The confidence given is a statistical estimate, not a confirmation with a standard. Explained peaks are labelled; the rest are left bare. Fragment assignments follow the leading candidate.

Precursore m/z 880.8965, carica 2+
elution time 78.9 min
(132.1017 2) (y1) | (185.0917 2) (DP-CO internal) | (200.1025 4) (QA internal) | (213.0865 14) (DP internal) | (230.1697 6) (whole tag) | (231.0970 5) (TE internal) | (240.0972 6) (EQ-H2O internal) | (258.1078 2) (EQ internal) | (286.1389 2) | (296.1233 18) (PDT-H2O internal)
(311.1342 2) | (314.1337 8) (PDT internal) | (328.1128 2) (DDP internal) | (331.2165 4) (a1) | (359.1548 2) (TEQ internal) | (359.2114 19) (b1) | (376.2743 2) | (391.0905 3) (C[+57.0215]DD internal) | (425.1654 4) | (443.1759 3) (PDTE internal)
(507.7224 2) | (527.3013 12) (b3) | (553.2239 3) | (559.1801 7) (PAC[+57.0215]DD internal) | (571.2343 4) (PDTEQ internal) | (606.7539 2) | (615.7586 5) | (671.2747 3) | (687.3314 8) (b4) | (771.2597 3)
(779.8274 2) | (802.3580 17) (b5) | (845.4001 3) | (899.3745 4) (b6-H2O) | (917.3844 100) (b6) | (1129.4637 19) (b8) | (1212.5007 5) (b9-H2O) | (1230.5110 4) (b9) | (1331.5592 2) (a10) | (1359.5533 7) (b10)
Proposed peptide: [+229.1629]-EPAC[+57.0215]DDPDTEQAAL (confidence 0.99)
Molecular formula: C69[13C]4H114N17[15N]O30S
Calculated mass: 1759.7773 Da
Matched intensity: 90%
Backbone bonds with an ion: 9 of 13
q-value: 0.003
Source protein: Alpha-2-HS-glycoprotein (AHSG, P12763)
Organism: Bos taurus
Peptide ends: one end was not made by the enzyme
Order not shown by the fragments: P2-A3, P7-D8, Q11-A13

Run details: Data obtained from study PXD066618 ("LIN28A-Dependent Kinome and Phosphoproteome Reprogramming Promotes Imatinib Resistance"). Species: Homo sapiens. Recorded for this sample: material: cells; medium: IMDM with GlutaMAX and 10% fetal bovine serum; extract: pSer/pThr phosphopeptides (Ti4+-IMAC). Digestion protease: trypsin. MS2 spectra: HCD, acquired on Q Exactive Plus.